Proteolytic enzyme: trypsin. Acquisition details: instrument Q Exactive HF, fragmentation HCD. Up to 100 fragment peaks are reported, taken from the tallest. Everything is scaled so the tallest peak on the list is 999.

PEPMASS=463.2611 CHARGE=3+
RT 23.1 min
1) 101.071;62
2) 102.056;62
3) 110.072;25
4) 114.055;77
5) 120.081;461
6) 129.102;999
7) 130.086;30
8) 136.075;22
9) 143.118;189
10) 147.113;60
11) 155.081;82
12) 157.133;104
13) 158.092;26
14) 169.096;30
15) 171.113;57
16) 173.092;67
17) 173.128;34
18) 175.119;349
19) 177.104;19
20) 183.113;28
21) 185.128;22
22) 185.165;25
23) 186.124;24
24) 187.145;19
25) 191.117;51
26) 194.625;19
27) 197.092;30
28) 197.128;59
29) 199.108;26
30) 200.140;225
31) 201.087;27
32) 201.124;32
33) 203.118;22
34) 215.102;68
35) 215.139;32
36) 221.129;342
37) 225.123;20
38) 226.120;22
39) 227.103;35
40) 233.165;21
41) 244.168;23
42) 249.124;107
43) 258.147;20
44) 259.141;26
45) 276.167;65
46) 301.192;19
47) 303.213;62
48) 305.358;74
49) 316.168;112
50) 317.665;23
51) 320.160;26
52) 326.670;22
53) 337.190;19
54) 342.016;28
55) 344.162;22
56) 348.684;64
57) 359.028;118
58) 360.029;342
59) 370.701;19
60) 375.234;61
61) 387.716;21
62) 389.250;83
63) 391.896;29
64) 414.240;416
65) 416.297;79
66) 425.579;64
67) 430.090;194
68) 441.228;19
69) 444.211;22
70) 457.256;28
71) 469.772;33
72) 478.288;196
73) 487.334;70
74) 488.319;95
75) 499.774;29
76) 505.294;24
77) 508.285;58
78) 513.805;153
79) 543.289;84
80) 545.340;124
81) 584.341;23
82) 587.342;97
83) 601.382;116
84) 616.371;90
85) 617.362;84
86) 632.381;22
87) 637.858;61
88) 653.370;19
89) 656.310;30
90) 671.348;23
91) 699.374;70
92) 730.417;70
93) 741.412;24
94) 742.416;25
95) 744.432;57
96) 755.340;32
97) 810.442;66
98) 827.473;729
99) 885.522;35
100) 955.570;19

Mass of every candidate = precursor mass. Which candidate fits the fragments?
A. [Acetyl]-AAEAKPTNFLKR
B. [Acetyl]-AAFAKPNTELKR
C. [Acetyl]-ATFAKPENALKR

Chosen: C ([Acetyl]-ATFAKPENALKR). Ion matches (b and y): 6 for A, 7 for B and 18 for C.

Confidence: very strong, 99%
Annotation: y1 at 175.119, y2 at 303.213, y3 at 416.297, y4 at 487.334, y4 2+ at 244.168, y5 at 601.382, y5 2+ at 301.192, y6 at 730.417, y7 at 827.473, y7 2+ at 414.240, y8 at 955.570, y8 2+ at 478.288, y9 2+ at 513.805, y10 2+ at 587.342, y10 3+ at 391.896, y11 2+ at 637.858, y11 3+ at 425.579, b1 at 114.055, b2 at 215.102, b10 2+ at 543.289, y1-NH3 at 158.092, y3-NH3 2+ at 200.140, y5-NH3 at 584.341, y7-NH3 at 810.442, y8-NH3 2+ at 469.772, y9-NH3 2+ at 505.294, b2-H2O at 197.092, b3-H2O at 344.162, prec-H2O 3+ at 457.256, AL-CO internal at 157.133, AL internal at 185.128, PE-CO internal at 199.108, TF-CO internal at 221.129, PE internal at 227.103, TF internal at 249.124, TFA internal at 320.160, imm. E at 102.056, imm. F at 120.081